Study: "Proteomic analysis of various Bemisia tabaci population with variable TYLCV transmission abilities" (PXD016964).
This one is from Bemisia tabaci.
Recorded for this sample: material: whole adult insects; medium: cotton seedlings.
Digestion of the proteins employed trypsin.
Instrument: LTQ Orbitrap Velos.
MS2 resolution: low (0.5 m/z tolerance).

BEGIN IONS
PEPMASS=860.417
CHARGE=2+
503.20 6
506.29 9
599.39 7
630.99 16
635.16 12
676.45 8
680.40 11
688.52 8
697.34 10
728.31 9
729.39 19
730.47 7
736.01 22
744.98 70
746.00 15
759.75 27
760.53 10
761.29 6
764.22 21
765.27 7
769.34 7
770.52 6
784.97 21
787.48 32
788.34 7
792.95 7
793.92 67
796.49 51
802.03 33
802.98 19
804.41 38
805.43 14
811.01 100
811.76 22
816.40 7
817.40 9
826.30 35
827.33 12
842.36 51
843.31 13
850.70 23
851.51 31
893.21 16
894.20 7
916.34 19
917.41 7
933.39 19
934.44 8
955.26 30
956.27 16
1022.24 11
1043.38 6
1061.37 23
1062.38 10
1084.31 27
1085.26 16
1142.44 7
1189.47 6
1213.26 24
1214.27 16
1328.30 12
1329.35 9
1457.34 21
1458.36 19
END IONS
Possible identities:
- GASEDAKQEPEQFRK: secure, 99%
Mods: none
Molecular formula: C72H114N22O27
Calculated mass: 1718.8224 Da
Matched intensity: 22%
Backbone bonds with an ion: 8 of 14
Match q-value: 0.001
Organism: Bemisia tabaci
Neutral mass: 1718.819 Da
Stretches of unproven order: G1-A2, S3-E4, P10-E11, Q12-K15
Peaks accounted for: 503.20 -> a6+, 630.99 -> y10++, 688.52 -> y11++, 769.34 -> b8-H2O+, 796.49 -> y13++, 804.41 -> y6+, 805.43 -> y6+ isotope, 851.51 -> parent-H2O++, 916.34 -> b9+, 917.41 -> b9+ isotope, 933.39 -> y7+, 934.44 -> y7+ isotope, 1043.38 -> y8-H2O+, 1061.37 -> y8+, 1062.38 -> y8+ isotope, 1142.44 -> b11+, 1189.47 -> y9+